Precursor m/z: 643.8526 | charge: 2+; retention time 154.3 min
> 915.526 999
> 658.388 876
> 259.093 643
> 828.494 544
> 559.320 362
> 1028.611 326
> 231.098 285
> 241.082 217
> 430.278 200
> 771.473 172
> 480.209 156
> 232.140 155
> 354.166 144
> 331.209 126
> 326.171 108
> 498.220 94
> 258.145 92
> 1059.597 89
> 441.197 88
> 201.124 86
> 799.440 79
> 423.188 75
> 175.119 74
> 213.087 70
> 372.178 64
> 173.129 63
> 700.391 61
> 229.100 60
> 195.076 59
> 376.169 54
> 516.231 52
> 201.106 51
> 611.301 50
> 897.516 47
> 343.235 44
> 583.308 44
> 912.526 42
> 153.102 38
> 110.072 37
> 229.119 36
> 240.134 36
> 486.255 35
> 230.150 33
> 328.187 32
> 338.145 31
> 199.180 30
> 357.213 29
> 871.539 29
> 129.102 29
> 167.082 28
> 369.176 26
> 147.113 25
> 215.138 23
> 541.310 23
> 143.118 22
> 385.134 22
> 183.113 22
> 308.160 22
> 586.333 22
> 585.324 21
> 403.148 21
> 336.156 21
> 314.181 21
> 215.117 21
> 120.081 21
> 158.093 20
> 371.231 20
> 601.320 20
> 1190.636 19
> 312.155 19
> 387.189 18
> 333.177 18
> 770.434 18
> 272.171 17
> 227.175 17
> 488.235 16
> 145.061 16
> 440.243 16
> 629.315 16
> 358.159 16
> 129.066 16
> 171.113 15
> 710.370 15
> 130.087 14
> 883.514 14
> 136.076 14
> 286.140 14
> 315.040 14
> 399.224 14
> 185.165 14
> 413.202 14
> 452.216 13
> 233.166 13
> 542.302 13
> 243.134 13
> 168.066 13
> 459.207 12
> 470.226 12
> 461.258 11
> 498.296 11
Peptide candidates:
1) EEISGIVEVVGR (prob. 0.99)
Mods: none
Elemental formula: C55H95N15O20
Calculated mass: 1285.6878 Da
Bond coverage: 10 of 11
Measured neutral mass: 1285.691 Da
Marked peaks: internal GI-CO at 143.12, internal SG at 145.06, y1-NH3 at 158.09, internal GI at 171.11, internal IS-CO at 173.13, y1 at 175.12, internal IS-H2O at 183.11, internal IS at 201.12, y2-NH3 at 215.12, internal EI-CO at 215.14, internal VE at 229.12, a2 at 231.10, y2 at 232.14, internal ISG-H2O at 240.13, b2-H2O at 241.08, internal EI at 243.13, internal ISG at 258.15, b2 at 259.09, y3-NH3 at 314.18, internal VEV at 328.19, y3 at 331.21, b3-H2O at 354.17, internal SGIV at 357.21, internal ISGI at 371.23, b3 at 372.18, internal EISG at 387.19, internal GIVE at 399.22, y4 at 430.28, b4-H2O at 441.20, b4 at 459.21, a5 at 488.24, b5-H2O at 498.22, b5 at 516.23, y5-H2O at 541.31, y5 at 559.32, a6 at 601.32, b6-H2O at 611.30, b6 at 629.32, y6 at 658.39, b7-H2O at 710.37, y7 at 771.47, y8 at 828.49, y9-H2O at 897.52, y9 at 915.53, y10 at 1028.61

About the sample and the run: Sample species: Homo sapiens. Sample conditions: strain: HEK293T; material: cells; method: Q Exactive, data-dependent MS/MS. Precursor fragmentation: HCD.